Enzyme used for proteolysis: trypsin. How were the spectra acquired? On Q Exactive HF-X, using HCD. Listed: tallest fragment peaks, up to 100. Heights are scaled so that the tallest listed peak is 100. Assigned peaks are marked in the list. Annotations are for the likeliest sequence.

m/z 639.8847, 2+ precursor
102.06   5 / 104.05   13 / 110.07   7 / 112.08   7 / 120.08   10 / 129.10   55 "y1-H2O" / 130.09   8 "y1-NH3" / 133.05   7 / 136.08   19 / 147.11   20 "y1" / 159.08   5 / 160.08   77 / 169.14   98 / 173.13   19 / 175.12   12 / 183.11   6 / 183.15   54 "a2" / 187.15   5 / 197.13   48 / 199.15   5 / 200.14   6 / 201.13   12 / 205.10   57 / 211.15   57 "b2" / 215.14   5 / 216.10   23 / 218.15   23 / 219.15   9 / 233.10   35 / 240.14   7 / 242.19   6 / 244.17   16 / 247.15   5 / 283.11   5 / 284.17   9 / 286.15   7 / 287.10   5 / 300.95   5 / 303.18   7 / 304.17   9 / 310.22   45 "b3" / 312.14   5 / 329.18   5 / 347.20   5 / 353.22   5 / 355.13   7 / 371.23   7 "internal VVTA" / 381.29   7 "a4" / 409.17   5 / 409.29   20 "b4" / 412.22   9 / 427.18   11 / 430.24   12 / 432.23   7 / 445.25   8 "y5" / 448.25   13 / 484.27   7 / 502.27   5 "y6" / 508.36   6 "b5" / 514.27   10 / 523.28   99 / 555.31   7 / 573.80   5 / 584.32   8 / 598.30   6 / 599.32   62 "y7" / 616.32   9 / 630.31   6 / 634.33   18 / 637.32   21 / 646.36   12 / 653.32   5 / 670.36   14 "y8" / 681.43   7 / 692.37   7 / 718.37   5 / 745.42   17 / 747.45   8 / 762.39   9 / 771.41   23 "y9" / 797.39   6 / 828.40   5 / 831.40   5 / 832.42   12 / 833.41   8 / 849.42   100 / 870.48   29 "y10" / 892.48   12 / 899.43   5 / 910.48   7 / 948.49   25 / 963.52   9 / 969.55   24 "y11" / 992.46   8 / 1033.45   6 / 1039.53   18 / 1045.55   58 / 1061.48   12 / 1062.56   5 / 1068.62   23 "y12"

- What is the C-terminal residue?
  Lysine, symbol K.

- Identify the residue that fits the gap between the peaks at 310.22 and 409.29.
  The separation is 99.07, consistent with valine (V) at residue mass 99.07.

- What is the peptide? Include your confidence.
  PIVVVTAPGPGSGK, 0.99

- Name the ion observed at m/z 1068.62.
  m/z 1068.62: y12, the last 12 residues (VVVTAPGPGSGK), charge 1+.